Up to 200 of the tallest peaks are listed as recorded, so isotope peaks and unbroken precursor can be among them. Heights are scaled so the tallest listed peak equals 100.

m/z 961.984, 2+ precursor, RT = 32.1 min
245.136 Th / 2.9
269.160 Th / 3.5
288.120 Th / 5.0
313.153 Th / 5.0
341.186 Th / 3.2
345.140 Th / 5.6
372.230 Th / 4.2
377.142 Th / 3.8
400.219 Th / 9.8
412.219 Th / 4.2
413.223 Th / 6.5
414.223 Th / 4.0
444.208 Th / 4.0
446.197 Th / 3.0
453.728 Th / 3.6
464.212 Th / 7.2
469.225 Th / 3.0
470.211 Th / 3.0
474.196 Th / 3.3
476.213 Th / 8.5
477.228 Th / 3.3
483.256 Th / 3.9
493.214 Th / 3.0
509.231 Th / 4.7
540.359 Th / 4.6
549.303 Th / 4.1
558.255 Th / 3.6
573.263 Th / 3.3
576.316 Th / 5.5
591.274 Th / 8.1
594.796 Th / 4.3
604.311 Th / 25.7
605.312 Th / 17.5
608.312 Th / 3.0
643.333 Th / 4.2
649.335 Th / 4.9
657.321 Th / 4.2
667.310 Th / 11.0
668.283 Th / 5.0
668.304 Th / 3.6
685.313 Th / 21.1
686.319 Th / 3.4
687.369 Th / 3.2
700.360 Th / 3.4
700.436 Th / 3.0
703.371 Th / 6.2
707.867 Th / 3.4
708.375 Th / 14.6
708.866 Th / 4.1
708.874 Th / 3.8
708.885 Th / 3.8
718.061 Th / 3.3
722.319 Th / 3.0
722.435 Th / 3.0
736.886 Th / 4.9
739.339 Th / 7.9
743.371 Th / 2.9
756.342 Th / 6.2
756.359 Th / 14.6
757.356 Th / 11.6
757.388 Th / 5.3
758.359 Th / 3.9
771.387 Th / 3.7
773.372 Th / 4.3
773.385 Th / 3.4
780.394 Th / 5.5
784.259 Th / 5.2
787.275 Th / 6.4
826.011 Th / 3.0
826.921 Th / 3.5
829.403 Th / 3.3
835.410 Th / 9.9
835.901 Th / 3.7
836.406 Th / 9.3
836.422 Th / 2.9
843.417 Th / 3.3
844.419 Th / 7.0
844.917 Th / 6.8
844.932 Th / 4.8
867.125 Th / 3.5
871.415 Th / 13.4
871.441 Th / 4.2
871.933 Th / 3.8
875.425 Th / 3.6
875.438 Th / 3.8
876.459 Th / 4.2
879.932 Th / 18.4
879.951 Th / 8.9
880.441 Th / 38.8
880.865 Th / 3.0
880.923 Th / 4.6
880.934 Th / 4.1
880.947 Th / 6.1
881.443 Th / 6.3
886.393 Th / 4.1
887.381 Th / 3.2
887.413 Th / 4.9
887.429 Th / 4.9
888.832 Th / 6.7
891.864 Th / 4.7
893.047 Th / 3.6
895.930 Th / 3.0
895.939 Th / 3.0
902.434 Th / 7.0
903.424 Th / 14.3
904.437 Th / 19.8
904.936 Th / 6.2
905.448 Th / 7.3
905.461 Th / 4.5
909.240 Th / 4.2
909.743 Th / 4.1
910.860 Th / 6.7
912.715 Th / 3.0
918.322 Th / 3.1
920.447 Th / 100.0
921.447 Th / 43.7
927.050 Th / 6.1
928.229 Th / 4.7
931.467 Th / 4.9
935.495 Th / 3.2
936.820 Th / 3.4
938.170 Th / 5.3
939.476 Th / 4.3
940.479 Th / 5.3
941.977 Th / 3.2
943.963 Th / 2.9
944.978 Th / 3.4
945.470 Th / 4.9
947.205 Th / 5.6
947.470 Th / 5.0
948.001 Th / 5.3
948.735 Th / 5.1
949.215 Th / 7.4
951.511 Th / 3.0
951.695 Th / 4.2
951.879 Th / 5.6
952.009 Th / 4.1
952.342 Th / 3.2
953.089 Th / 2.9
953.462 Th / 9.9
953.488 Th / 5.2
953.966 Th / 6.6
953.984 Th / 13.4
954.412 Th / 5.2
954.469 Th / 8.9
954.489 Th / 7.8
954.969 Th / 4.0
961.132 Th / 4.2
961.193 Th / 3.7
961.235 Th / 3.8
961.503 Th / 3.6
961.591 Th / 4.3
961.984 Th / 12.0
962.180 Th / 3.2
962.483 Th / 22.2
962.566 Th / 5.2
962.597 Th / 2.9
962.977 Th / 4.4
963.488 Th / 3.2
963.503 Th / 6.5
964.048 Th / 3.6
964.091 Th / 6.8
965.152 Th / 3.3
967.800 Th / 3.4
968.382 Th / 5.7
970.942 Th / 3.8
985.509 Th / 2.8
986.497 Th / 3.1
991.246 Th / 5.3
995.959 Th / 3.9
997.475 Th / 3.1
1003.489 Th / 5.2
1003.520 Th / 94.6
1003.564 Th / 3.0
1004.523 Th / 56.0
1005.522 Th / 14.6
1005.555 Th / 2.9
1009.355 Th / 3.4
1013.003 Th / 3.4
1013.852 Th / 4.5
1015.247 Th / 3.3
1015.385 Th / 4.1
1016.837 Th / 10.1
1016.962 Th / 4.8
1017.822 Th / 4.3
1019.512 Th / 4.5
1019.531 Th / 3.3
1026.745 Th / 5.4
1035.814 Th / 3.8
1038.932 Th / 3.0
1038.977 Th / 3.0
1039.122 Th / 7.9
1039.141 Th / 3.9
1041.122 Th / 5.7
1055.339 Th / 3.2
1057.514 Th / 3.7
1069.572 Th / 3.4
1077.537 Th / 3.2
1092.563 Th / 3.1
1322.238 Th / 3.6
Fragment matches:
- internal-SEA, 288.120
- internal-PTN, 313.153
- internal-GSEA, 345.140
- internal-DNF, 377.142
- b5, 400.219
- internal-VPTN, 412.219
- b9-17^2+, 444.208
- internal-DNFV, 476.213
- y5, 509.231
- y6, 608.312
- b7, 643.333
- b13-18^2+, 649.335
- b14^2+, 707.867
- b8, 757.388
- b16-17^2+, 771.387
- b17-18^2+, 835.410
- b17-17^2+, 835.901
- b17^2+, 844.419
- b17^2+ isotope, 844.917
- b18-17^2+, 871.415
- a9, 876.459
- b18^2+, 879.932
- b9-17, 887.429
- y9-18, 902.434
- y9-17, 903.424
- b9, 904.437
- b9 isotope, 905.448
- y9, 920.447
- y9 isotope, 921.447
- precursor-17^2+, 953.462
- precursor-17^2+ isotope, 953.966
- precursor-17^2+ 2nd isotope, 954.469
- precursor-17^2+ 3rd isotope, 954.969
- precursor^2+, 961.984
- precursor^2+ isotope, 962.483
- precursor^2+ 2nd isotope, 962.977
- b10-18, 985.509
- b10-17, 986.497
- b10, 1003.520
- b10 isotope, 1004.523
- b10 2nd isotope, 1005.522
- y10, 1019.512
Proposed peptide: SGGVVKDNFVPTNVGSEAF-[-0.9840]
Reliability: good
Also possible: nothing close
Matched intensity: 42%; Bonds covered: 9 of 18; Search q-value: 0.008; Protein: Calcitonin gene-related peptide 1 (Calca, Q99JA0); Location: 101-119; Species: Mus musculus; Measured neutral mass: 1921.953 Da; Stretches of unproven order: S1-V5, K6-D7, P11-N13, G15-E17

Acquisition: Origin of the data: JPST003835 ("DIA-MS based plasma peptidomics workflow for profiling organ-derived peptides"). Sample from Mus musculus. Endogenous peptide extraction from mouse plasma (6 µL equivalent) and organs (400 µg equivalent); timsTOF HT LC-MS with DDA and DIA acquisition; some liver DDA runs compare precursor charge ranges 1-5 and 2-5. These are peptides measured without any protease digest. Instrument: timsTOF HT.